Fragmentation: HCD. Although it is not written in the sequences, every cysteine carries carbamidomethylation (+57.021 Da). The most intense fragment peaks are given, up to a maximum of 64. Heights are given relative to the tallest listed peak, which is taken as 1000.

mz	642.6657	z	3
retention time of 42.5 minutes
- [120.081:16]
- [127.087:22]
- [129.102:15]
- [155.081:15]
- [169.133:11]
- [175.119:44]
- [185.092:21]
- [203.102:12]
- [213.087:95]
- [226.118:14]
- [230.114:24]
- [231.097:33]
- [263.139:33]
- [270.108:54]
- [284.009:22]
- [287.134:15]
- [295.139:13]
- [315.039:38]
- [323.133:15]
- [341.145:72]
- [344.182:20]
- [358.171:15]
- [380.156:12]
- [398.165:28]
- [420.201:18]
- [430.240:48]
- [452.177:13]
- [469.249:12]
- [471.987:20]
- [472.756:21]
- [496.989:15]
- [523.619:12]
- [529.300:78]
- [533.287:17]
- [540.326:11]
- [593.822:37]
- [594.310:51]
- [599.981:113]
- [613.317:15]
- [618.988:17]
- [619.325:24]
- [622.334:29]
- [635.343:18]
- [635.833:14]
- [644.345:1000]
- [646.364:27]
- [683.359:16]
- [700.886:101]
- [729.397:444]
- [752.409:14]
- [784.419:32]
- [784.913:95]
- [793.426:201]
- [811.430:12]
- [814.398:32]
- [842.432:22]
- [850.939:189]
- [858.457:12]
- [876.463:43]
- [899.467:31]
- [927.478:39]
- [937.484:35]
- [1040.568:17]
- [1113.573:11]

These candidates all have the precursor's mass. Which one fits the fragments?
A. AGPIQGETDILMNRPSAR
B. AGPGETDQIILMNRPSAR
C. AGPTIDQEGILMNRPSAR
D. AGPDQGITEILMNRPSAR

Option D. b and y ion matches: 7 for A, 7 for B, 8 for C and 13 for D.

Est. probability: 99%
Assignments: 644.345 -> y11 2+ | 729.397 -> y13 2+ | 793.426 -> y14 2+ | 850.939 -> y15 2+ | 599.981 -> y16 3+ | 700.886 -> y12 2+ | 213.087 -> int PD | 784.913 -> y14-NH3 2+ | 529.300 -> y9 2+ | 341.145 -> b4 | 270.108 -> int GPD | 430.240 -> y4 | 175.119 -> y1 | 927.478 -> y8-NH3 | 593.822 -> y10 2+ | 231.097 -> int TE | 784.419 -> y14-H2O 2+ | 814.398 -> y7-NH3 | 899.467 -> y16 2+ | 398.165 -> int GPDQ | 619.325 -> y17 3+ M+1 | 842.432 -> y15-NH3 2+ | 127.087 -> int GP-CO | 472.756 -> y8 2+ | 185.092 -> int PS | 344.182 -> int ITE | 635.343 -> y11-H2O 2+ | 1040.568 -> y9-NH3 | 618.988 -> y17 3+ | 683.359 -> y6-NH3 | 155.081 -> int GP | 323.133 -> b4-H2O | 635.833 -> y11-NH3 2+ | 226.118 -> b3 | 452.177 -> b5-NH3 | 203.102 -> int TE-CO